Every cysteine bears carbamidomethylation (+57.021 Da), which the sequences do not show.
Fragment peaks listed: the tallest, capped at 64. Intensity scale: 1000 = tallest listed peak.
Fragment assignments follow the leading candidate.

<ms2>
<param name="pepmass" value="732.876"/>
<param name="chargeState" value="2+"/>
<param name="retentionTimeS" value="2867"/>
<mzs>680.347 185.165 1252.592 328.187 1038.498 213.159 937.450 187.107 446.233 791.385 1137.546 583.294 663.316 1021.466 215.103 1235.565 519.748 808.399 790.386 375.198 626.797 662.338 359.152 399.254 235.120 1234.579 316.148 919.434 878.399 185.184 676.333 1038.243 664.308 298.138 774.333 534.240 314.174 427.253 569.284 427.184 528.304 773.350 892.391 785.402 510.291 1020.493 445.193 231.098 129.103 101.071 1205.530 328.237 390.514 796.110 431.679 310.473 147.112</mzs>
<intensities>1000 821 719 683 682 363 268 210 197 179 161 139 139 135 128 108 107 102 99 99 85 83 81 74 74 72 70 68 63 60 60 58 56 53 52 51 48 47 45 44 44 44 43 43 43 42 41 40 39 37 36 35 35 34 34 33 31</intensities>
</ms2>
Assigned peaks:
147.11 → y1 +K
375.20 → y3 +NN
446.23 → y4 +A
583.29 → y5 +H
680.35 → y6 +P
808.40 → y7 +Q
937.45 → y8 +E
1038.50 → y9 +T
519.75 → y9++
1137.55 → y10 +V
569.28 → y10++
1252.59 → y11 +D
626.80 → y11++
676.33 → y12++ +V
213.16 → b2 +LV
328.19 → b3 +D
427.25 → b4 +V
528.30 → b5 +T
785.40 → b7 +EQ
129.10 → y1-H2O
663.32 → y6-NH3
791.39 → y7-NH3
919.43 → y8-H2O
1020.49 → y9-H2O
1021.47 → y9-NH3
1234.58 → y11-H2O
1235.57 → y11-NH3
510.29 → b5-H2O
185.17 → a2
187.11 → int VD-CO
215.10 → int VD
231.10 → int TE
235.12 → int PH
298.14 → int DVT-H2O
316.15 → int DVT
445.19 → int DVTE
534.24 → int PHANN
101.07 → imm Q
Candidates, best first:
1. LVDVTEQPHANNK (99%)
Chemical formula: C62H101N19O22; Matched intensity: 88%; Taxon: Saccharomyces cerevisiae; Stretches of unproven order: none

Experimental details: Organism(s): Saccharomyces cerevisiae. Protease for the digest: trypsin. Which instrument? Orbitrap Exploris 480.